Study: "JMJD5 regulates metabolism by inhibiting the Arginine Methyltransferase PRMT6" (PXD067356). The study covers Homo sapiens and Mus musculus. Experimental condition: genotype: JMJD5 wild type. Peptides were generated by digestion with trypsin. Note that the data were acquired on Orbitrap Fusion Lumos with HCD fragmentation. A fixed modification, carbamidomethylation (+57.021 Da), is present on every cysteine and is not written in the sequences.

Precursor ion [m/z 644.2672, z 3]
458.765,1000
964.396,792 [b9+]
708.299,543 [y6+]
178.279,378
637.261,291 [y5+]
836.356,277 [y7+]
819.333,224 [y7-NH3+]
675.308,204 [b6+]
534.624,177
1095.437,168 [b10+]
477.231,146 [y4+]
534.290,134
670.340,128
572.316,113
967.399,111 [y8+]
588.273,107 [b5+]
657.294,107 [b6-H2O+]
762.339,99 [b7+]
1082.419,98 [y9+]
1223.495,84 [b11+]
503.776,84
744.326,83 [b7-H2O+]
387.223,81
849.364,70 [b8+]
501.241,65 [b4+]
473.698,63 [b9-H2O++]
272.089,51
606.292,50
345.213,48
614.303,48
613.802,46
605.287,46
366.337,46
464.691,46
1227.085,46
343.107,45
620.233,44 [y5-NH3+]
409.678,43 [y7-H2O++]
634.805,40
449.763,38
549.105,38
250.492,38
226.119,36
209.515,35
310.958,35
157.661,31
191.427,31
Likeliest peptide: RQTDSSSSDMQACSQDK
Certainty: very high
PTMs: only the fixed ones
Monoisotopic mass: 1929.7793 Da
Precursor error: +0.3 ppm
Intensity explained: 56%
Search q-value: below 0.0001
Measured neutral mass: 1929.780 Da
Residues the ladder does not order: R1-D4, S14-K17